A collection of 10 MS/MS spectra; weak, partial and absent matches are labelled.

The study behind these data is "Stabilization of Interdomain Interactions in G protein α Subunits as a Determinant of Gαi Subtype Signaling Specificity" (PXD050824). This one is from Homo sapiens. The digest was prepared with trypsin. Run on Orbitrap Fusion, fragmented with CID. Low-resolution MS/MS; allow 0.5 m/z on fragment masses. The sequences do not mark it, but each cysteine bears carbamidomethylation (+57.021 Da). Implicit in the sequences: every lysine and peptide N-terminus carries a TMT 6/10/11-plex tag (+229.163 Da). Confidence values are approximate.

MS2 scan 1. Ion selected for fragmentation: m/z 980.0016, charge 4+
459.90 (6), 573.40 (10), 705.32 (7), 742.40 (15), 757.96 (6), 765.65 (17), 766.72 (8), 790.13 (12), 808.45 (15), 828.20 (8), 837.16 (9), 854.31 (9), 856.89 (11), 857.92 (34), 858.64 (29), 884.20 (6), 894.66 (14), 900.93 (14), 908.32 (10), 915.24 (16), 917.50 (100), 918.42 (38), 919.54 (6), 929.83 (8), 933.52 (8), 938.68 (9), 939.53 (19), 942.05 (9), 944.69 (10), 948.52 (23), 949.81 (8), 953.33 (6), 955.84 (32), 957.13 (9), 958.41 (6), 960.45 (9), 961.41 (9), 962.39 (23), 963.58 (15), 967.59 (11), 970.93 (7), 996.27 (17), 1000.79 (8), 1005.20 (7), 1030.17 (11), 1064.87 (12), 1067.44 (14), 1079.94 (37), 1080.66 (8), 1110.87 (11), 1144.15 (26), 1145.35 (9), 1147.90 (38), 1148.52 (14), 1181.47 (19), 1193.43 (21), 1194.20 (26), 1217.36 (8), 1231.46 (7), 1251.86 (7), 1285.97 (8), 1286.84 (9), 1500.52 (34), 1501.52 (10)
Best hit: QKQEEESLGQVTDQVEVN[Deamidated]AQNSVPDEEAK
Est. probability: 35%
Close rivals: QKQEEESLGQVTDQVEVNAQN[Deamidated]SVPDEEAK (confidence 30%); QKQEEESLGQVTDQVEVNAQ[Deamidated]NSVPDEEAK (confidence 15%); QKQEEESLGQVTDQ[Deamidated]VEVNAQNSVPDEEAK (confidence 5%); something unlisted (confidence 15%)
The fragments leave the site open.
Observed mass: 3915.977 Da
Marked peaks (first sequence): y6 at 917.50 | y6+i at 918.42 | b15(2+) at 1079.94 | b11(2+) at 857.92 | b23(2+) at 1500.52 | b16(2+) at 1144.15 | b10(2+) at 808.45 | b14(2+) at 1030.17 | b19(2+) at 1286.84 | y15(2+) at 929.83 | y4 at 705.32

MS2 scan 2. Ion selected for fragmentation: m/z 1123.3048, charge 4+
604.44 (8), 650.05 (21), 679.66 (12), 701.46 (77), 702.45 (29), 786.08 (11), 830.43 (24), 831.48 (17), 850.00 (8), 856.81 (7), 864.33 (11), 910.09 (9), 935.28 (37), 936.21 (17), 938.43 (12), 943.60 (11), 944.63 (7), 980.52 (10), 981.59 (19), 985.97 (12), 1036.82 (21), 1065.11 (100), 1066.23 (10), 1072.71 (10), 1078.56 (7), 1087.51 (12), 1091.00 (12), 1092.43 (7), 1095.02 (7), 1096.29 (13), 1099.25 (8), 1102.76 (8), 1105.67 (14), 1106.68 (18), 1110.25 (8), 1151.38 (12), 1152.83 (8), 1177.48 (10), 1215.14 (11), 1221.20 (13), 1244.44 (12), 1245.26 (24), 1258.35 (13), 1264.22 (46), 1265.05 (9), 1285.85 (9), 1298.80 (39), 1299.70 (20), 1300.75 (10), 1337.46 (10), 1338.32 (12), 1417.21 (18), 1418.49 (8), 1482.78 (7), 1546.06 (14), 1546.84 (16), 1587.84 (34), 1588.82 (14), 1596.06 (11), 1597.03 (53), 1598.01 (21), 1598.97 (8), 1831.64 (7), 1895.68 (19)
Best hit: EVTKGPAESPDEGITTTEGEGECEQTPEELEPVEK picked at isotope +1
Est. probability: 90%
Chemical formula: C181[13C]12H309N42[15N]3O74S
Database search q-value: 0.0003
Observed mass: 4489.190 Da (M+1 peak)
Residues whose order the peaks leave open: E1-S9, P10-E12, G13-I14, T15-E18, G19-E20, G21-E22, E24-Q25, P27-E28, V33-K35
Marked peaks: y4 at 701.46 | y9 at 1298.80 | b14(2+) at 935.28 | y4+i at 702.45 | y5 at 830.43 | y9(2+) at 650.05 | y9+i at 1299.70 | b23(2+) at 1417.21 | y5+i at 831.48 | b25(2+) at 1546.06 | b9(2+) at 679.66 | b18(2+) at 1151.38 | b20(2+) at 1244.44 | y6 at 943.60 | b22(2+) at 1337.46 | y7 at 1072.71 | b12(2+) at 850.00 | y3 at 604.44 | y17(2+) at 1095.02 | y6+i at 944.63

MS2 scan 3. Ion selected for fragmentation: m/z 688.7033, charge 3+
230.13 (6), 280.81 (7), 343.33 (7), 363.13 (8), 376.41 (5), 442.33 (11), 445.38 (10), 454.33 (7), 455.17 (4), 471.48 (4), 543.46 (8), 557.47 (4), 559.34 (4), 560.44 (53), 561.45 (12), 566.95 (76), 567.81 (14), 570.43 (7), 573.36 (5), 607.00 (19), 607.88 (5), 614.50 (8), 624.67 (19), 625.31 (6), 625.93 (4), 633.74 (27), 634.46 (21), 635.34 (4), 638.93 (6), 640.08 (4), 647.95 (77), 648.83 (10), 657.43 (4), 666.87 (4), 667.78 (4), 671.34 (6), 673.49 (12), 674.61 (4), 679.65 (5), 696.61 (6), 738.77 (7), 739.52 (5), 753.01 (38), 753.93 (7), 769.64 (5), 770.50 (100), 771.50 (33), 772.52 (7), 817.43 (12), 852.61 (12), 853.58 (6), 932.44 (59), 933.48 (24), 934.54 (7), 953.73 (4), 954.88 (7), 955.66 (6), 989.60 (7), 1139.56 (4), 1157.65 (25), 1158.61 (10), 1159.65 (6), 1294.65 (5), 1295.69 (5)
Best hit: LQCGEN[Deamidated]GPAHPLPSK
Est. probability: 99%
Chemical formula: C84[13C]8H148N22[15N]2O27S
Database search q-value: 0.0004
Observed mass: 2063.088 Da
Residues whose order the peaks leave open: C3-E5, P8-A9, P13-S14
Marked peaks: y5 at 770.50 | b10(2+) at 647.95 | y9(2+) at 566.95 | b6 at 932.44 | y3 at 560.44 | b12(2+) at 753.01 | y5+i at 771.50 | b9 at 1157.65 | b6+i at 933.48 | y10(2+) at 624.67 | y14-18(2+) at 852.61 | y4 at 673.49 | y3+i at 561.45 | b5 at 817.43 | y2-18 or y6-18(2+) at 445.38 | b9+i at 1158.61 | y3-17 at 543.46 | b1 at 343.33 | b7 at 989.60 | b9-18(2+) at 570.43 | y3(2+) at 280.81 | b11(2+) at 696.61 | b4-17 at 671.34 | y1 at 376.41 | b10+i at 1295.69 | b10 at 1294.65 | y4+i at 674.61 | b2 at 471.48 | b9-18 at 1139.56

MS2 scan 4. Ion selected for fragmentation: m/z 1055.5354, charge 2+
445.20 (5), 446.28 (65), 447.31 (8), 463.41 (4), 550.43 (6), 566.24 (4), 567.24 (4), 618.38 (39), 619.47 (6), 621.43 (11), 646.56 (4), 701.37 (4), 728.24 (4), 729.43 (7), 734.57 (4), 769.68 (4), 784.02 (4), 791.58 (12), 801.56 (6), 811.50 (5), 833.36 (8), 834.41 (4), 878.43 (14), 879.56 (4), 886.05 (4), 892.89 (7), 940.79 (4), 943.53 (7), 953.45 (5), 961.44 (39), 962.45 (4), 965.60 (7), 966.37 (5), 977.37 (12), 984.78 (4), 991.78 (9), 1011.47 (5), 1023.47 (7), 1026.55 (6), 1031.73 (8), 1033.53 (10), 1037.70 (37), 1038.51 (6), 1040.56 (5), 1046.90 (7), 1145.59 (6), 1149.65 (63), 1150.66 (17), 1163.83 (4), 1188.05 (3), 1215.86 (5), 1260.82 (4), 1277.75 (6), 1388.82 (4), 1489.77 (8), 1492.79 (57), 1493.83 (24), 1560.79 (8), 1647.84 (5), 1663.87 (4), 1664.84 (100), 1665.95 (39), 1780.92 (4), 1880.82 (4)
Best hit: TN[Deamidated]GDSQQPSSSGLASSK
Est. probability: 95%
Chemical formula: C80[13C]8H146N22[15N]2O35
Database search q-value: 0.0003
Observed mass: 2109.056 Da
Residues whose order the peaks leave open: T1-N2, G3-D4, S5-Q6, P8-S9, S16-K17
Marked peaks: y15 at 1664.84 | b2 at 446.28 | y10 at 1149.65 | y13 at 1492.79 | y15+i at 1665.95 | b4 at 618.38 | b7 at 961.44 | y13+i at 1493.83 | y10+i at 1150.66 | y7 at 878.43 | y6 at 791.58 | y4 at 621.43 | b13 at 1489.77 | b6 at 833.36 | b14 at 1560.79 | b2+i at 447.31 | y8 at 965.60 | b7-18 at 943.53 | b9 at 1145.59 | b4+i at 619.47 | y11 at 1277.75 | y3 at 550.43 | b8-18 at 1040.56 | y12-17 at 1388.82 | b6+i at 834.41 | y7+i at 879.56 | b7+i at 962.45 | y2 at 463.41 | y5 at 734.57

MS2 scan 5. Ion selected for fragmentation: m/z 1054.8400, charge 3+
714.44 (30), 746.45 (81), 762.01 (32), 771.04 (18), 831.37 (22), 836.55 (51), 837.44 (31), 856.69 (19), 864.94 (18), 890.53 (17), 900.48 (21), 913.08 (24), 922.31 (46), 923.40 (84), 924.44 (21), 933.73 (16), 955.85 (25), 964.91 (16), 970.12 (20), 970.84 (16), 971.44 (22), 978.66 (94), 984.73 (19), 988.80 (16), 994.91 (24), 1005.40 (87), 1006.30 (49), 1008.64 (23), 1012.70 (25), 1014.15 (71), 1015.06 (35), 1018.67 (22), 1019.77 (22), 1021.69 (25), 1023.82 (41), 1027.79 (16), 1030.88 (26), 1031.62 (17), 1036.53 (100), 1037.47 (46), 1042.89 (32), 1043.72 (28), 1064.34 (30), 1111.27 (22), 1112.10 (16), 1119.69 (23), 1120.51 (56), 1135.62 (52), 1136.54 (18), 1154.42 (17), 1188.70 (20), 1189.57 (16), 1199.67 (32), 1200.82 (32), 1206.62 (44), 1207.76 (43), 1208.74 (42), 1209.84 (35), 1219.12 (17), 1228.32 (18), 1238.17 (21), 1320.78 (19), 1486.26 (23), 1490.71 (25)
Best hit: GATSAEPGSSNHTNMGNLAVLSQGNTSSSR picked at isotope +1
Est. probability: 45%
Close rivals: GATSAEPGSSN[Deamidated]HTNMGNLAVLSQGNTSSSR (confidence 25%); GATSAEPGSSNHTN[Deamidated]MGNLAVLSQGNTSSSR (confidence 5%); something unlisted (confidence 25%)
Observed mass: 3161.498 Da (M+1 peak)
Marked peaks (first sequence): y10 at 1036.53 | b18(2+) at 978.66 | y9 at 923.40 | b6 at 746.45 | b19(2+) at 1014.15 | b21(2+) at 1120.51 | y11 at 1135.62 | b15(2+) or y8 at 836.55 | b17(2+) at 922.31 | y10+i at 1037.47 | y12 at 1206.62 | y15 at 1490.71 | b17-18(2+) at 913.08 | b21-18(2+) at 1111.27 | b8 at 900.48 | y9+i at 924.44 | b11 or y12-18 at 1188.70 | b14(2+) at 771.04 | y11+i at 1136.54 | b16(2+) at 864.94

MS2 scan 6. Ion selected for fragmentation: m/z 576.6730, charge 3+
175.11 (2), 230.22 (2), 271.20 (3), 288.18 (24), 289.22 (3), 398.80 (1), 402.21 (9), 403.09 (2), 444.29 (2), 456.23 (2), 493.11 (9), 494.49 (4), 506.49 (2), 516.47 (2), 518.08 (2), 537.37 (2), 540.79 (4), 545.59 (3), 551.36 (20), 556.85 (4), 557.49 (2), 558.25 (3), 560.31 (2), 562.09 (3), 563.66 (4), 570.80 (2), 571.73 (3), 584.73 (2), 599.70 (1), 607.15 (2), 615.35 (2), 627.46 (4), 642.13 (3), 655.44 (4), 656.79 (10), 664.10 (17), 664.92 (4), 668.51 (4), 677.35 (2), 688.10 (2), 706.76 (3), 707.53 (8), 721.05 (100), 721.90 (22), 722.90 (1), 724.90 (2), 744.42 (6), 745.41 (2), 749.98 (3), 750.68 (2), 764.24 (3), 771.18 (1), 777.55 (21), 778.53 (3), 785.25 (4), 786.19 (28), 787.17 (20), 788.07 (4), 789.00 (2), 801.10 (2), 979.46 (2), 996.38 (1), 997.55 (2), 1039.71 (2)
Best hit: GN[Deamidated]NVEKPLELR
Est. probability: 95%
Chemical formula: C70[13C]8H132N18[15N]2O23
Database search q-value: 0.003
Observed mass: 1726.997 Da
Residues whose order the peaks leave open: G1-N2, P7-L8
Marked peaks: b9(2+) at 721.05 | y2 at 288.18 | b10(2+) at 777.55 | b6(2+) at 551.36 | y9(2+) at 664.10 | b8(2+) at 656.79 | y6(2+) at 493.11 | b2 at 402.21 | b5 at 744.42 | y5 at 627.46 | y2-17 at 271.20 | y8(2+) at 607.15 | b5+i at 745.41 | b3 at 516.47 | y7(2+) at 557.49 | b4 at 615.35 | b2+i at 403.09

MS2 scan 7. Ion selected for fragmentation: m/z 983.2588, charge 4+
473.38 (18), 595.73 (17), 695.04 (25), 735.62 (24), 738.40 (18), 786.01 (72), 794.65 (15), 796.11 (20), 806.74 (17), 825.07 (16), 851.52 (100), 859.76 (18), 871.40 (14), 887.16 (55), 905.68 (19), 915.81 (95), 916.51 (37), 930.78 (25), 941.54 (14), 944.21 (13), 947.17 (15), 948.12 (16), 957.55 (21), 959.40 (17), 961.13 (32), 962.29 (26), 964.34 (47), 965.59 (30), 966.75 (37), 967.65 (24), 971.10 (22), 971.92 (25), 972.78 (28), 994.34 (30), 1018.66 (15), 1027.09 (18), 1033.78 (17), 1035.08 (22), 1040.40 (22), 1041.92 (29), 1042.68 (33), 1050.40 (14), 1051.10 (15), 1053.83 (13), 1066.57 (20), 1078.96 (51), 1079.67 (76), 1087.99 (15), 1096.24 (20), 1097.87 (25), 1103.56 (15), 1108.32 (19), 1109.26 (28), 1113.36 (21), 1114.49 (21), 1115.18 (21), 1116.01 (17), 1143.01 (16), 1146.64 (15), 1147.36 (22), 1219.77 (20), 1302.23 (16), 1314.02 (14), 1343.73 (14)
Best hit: DLDQASMEAVVSLLAGLPLQPEEGDGVELM[Oxidation]EAK picked at isotope +1
Est. probability: 55%
Close rivals: something unlisted (confidence 45%)
Observed mass: 3929.006 Da (M+1 peak)
Marked peaks: b16(2+) at 915.81 | b15(2+) at 887.16 | y18(2+) at 1078.96 | y16(2+) at 994.34 | y19(2+) at 1114.49 | y13(2+) at 825.07 | y8-18 at 1103.56 | y17(2+) at 1050.40

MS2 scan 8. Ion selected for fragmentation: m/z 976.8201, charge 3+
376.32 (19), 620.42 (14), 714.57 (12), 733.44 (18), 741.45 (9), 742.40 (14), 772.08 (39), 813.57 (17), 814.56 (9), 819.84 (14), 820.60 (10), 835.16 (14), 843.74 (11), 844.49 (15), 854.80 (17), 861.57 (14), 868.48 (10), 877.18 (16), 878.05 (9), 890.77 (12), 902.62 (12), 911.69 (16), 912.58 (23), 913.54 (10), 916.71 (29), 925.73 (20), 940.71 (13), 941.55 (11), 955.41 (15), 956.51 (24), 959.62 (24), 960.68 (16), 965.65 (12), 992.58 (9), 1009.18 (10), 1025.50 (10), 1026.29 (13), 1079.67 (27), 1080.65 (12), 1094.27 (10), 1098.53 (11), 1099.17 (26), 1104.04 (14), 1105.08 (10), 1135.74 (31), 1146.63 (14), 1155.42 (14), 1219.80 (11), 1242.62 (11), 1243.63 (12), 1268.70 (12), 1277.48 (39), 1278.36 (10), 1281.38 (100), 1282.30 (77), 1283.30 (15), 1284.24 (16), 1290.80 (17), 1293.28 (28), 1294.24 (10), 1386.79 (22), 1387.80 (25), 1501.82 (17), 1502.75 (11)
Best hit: NN[Deamidated]VAIAVTYNHDGSYSMQIEDK
Est. probability: 60%
Close rivals: N[Deamidated]NVAIAVTYNHDGSYSMQIEDK (confidence 25%); NNVAIAVTYN[Deamidated]HDGSYSMQIEDK (confidence 5%)
The fragments leave the site open.
Observed mass: 2927.438 Da
Marked peaks (first sequence): b12(2+) at 772.08 | b21(2+) at 1277.48 | b15-18(2+) at 916.71 | y21(2+) at 1293.28 | y7 at 1079.67 | b7 at 912.58 | y10 at 1386.79 | b15(2+) at 925.73 | y1 at 376.32 | y4 at 733.44 | y11 at 1501.82 | b6 at 813.57 | b10 at 1290.80 | y13(2+) at 877.18 | y5 at 861.57 | y3 at 620.42 | b14-18(2+) at 835.16 | b19(2+) at 1155.42 | b5 or y11-18(2+) at 742.40 | y12(2+) at 819.84 | b11(2+) or a5 at 714.57 | y7+i at 1080.65 | b18(2+) at 1098.53 | y8 at 1242.62 | b20(2+) at 1219.80 | y11+i at 1502.75 | y15(2+) at 1009.18 | b7+i at 913.54 | y17(2+) at 1094.27 | y6 at 992.58 | b6+i at 814.56

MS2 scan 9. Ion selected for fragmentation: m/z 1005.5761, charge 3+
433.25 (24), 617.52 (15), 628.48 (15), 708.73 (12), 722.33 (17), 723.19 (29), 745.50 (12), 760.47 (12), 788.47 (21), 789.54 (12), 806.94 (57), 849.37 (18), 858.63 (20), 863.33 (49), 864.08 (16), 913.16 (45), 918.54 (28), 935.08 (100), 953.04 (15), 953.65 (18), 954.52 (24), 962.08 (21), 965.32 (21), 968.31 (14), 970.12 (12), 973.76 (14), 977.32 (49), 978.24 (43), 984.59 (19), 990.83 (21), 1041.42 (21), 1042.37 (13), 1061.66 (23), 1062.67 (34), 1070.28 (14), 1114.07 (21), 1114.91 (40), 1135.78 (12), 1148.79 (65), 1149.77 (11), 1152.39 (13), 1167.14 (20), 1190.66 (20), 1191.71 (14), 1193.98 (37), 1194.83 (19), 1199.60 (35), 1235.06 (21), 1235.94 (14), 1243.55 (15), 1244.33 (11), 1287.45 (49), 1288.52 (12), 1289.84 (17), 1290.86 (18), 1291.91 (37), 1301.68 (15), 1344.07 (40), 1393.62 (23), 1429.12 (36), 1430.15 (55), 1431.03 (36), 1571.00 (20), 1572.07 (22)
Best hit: VLSVCPSN[Deamidated]KPAIVEAGGMQALGK
Est. probability: 65%
Close rivals: something unlisted (confidence 35%)
Observed mass: 3013.706 Da
Marked peaks: b11(2+) at 806.94 | y21(2+) at 1287.45 | b12(2+) at 863.33 | b14(2+) at 977.32 | b13(2+) at 913.16 | y22(2+) at 1344.07 | y19(2+) at 1193.98 | b21(2+) at 1291.91 | b19(2+) at 1199.60 | b9(2+) at 723.19 | y2 at 433.25 | b7-18 at 954.52 | y9 at 1061.66 | y14+i at 1572.07 | y18(2+) at 1114.07 | b5 at 788.47 | y21(3+) or y6-18 at 858.63 | y14 at 1571.00 | y10 at 1190.66 | y11 at 1289.84 | y20(2+) at 1243.55 | b4 at 628.48 | y4 at 617.52 | b17(2+) at 1070.28 | y10+i at 1191.71 | y5 at 745.50 | b18(2+) at 1135.78 | a5 at 760.47 | b5+i at 789.54

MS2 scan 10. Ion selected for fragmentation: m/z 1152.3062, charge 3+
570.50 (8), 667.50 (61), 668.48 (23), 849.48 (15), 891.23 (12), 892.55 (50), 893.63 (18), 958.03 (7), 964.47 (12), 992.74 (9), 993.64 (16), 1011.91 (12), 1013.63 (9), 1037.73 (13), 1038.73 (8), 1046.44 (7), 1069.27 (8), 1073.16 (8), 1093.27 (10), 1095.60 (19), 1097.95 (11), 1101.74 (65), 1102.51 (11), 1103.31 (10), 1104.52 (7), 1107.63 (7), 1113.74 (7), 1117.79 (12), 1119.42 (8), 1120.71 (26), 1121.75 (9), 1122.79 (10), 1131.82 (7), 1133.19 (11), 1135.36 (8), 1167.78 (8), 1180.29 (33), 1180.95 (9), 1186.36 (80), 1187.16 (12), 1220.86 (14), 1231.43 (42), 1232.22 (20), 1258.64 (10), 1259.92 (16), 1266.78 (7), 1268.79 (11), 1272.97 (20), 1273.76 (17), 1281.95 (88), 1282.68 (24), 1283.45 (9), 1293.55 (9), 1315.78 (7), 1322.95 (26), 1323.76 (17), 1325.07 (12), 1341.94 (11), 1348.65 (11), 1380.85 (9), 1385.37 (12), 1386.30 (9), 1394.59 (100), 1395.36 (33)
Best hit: VQVKDDQEAILTQFCVQTPQPPPK picked at isotope +1
Est. probability: 90%
Chemical formula: C146[13C]12H256N35[15N]3O45S
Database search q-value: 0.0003
Observed mass: 3453.897 Da (M+1 peak)
Residues whose order the peaks leave open: V1-L11, T12-Q13, V16-Q17, P19-Q20, P22-K24
Marked peaks: b20(2+) at 1394.59 | b18(2+) at 1281.95 | y4 at 667.50 | y6 at 892.55 | b17(2+) at 1231.43 | y4+i at 668.48 | b18-18(2+) at 1272.97 | y6+i at 893.63 | y7 at 993.64 | b11(2+) at 849.48 | y9 at 1220.86 | b14(2+) at 1037.73 | b15(2+) at 1117.79 | b20-18(2+) at 1385.37 | b13(2+) at 964.47 | b12-18(2+) at 891.23 | y10 at 1380.85 | y3 at 570.50